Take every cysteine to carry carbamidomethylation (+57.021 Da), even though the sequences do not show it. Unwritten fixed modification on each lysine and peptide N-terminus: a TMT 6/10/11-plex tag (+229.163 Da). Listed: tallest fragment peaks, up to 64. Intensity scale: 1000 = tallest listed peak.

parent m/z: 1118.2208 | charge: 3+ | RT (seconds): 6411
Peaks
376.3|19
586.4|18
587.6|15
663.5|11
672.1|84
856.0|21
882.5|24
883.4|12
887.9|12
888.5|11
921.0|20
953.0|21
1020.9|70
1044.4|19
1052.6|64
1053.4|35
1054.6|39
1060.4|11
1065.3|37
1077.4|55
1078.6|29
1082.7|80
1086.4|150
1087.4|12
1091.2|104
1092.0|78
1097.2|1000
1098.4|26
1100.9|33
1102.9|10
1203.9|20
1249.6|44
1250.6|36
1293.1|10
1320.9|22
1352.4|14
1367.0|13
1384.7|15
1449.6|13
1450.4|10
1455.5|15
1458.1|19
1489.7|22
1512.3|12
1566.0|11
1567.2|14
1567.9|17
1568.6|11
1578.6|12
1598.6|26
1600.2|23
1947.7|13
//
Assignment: TLNFNEEGDAEEAM(ox)VDNW(kyn)RPAQPLK
Confidence: 35%
Lower-ranked matches: none close
Precursor neutral mass: 3351.641 Da
Peak annotations:
ion	m/z
y9²⁺	672.1
y6	882.5
y6 isotope	883.4
y16²⁺	1052.6
b7	1077.4
b7 isotope	1078.6
y17-H2O²⁺	1100.9
b9	1249.6
b9 isotope	1250.6

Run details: This one is from Mus musculus. Sample conditions: strain: C57BL/6J background; material: hippocampus; time: postnatal day 20; extract: total proteome (phospho-enrichment flow-through), high-pH reversed-phase fraction; tmt mix: 5 control and 5 Ndr1/2 double knockout hippocampi; fraction: high-pH fraction 4. Proteins were cut into peptides with trypsin. For these measurements the instrument was Orbitrap Eclipse and fragmentation was done by CID. Fragments were measured at unit resolution, so match them within 0.5 m/z.